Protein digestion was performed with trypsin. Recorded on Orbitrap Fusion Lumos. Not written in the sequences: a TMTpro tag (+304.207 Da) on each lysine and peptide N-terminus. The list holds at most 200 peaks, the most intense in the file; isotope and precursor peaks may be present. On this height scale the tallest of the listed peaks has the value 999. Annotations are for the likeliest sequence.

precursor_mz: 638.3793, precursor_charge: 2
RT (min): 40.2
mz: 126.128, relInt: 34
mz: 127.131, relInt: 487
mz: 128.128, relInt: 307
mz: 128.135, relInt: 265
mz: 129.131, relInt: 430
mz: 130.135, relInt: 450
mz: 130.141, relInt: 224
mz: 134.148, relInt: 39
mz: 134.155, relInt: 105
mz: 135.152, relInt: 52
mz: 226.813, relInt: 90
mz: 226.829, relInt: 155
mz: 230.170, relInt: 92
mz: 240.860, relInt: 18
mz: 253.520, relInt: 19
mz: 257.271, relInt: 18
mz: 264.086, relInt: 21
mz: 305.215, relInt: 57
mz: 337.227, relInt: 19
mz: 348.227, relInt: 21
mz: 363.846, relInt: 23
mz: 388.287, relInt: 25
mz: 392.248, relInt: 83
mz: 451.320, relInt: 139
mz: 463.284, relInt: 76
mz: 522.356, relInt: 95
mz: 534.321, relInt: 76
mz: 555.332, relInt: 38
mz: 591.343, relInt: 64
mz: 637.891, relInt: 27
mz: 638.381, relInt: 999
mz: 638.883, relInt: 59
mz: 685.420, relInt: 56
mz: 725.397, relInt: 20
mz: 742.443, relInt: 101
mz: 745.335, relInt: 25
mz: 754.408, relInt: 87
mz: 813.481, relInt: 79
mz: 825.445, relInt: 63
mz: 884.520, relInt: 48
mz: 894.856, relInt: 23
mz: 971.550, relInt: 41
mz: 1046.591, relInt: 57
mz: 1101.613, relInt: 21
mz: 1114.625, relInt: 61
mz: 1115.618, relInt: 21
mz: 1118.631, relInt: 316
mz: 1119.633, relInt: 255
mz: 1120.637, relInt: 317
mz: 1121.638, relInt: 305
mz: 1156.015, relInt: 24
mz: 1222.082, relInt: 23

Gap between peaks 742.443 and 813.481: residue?
Between the peaks lies a gap of 71.038, matching alanine (A), for which the residue mass is 71.037.

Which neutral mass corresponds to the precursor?
The calculation (m/z − 1.00728) × 2 returns 1274.744 Da.

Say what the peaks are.
y1 +K = 451.320, y2 +A = 522.356, y3 +Y = 685.420, y4 +G = 742.443, y5 +A = 813.481, y6 +A = 884.520, b1 +S = 392.248, b2 +A = 463.284, b3 +A = 534.321, b4 +G = 591.343, b5 +Y = 754.408, b6 +A = 825.445, precursor²⁺ = 638.381, intact tag = 305.215, tag reporter = 126.128, tag reporter = 127.131, tag reporter = 128.128, tag reporter = 128.135, tag reporter = 129.131, tag reporter = 130.135, tag reporter = 130.141, tag reporter = 134.148, tag reporter = 134.155, tag reporter = 135.152, precursor²⁺ 13C = 638.883

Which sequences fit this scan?
SAAGYAK - high

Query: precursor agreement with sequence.
The calculated value is m/z 638.3813, and the resulting error is -3.1 ppm.